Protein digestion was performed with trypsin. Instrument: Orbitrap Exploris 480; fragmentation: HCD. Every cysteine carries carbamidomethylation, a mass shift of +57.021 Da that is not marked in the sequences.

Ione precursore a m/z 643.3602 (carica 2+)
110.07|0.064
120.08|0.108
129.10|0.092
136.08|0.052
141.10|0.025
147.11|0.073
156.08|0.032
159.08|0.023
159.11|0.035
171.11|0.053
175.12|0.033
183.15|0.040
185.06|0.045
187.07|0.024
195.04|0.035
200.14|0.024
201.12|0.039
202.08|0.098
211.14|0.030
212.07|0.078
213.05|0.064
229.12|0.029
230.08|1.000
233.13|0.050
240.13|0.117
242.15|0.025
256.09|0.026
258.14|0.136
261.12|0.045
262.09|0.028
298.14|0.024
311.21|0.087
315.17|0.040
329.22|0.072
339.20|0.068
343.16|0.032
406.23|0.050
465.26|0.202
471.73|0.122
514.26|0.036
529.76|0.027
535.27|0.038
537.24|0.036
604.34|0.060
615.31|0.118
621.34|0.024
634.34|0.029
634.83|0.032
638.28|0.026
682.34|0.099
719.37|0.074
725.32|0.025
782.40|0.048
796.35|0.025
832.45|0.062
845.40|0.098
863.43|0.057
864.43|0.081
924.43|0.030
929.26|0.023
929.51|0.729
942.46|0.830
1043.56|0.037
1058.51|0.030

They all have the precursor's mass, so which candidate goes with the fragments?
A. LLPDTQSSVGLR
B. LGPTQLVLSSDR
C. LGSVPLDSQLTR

Result: C, LGSVPLDSQLTR.

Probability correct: 0.99
Peaks accounted for:
y1	175.12
y5	604.34
y6	719.37
y7	832.45
y8	929.51
y8²⁺	465.26
b2	171.11
b3	258.14
b3-H2O	240.13
b4-H2O	339.20